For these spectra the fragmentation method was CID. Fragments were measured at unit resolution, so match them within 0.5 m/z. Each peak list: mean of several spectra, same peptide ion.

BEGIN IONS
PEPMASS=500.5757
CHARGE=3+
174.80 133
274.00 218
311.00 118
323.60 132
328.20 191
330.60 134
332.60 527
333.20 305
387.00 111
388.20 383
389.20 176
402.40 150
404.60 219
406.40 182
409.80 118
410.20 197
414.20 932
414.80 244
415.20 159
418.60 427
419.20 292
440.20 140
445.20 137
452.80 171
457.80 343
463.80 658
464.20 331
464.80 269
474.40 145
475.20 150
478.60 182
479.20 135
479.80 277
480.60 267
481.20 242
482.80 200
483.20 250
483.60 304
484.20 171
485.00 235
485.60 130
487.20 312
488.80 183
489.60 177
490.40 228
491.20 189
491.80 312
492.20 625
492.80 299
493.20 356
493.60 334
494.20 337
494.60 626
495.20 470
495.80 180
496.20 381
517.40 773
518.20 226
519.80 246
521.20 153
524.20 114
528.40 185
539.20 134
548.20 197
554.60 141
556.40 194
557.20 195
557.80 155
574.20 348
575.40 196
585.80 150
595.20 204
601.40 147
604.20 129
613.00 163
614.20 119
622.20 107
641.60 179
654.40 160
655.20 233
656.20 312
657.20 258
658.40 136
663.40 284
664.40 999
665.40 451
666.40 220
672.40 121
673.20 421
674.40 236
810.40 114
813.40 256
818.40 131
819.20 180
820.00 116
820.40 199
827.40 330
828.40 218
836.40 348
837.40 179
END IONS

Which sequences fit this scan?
{"ASNTAEVYFENVR": 0.99}

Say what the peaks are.
388.20 = y3, 517.40 = y4, 664.40 = y5, 827.40 = y6, 414.20 = y6^2, 463.80 = y7^2, 528.40 = y8^2, 445.20 = b5, 574.20 = b6, 836.40 = b8, 418.60 = b8^2, 492.20 = b9^2, 663.40 = b12^2, 494.60 = p-18^3, 665.40 = y5 M+1, 828.40 = y6 M+1, 837.40 = b8 M+1

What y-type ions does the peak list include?
y3, y4, y5, y6, y7 and y8.

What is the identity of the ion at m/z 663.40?
The peak at m/z 663.40 comes from b12^2, that is, the first 12 residues (ASNTAEVYFENV), charge 2+.

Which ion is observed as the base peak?
m/z 664.40 is identified as y5, representing the last 5 residues (FENVR), charge 1+.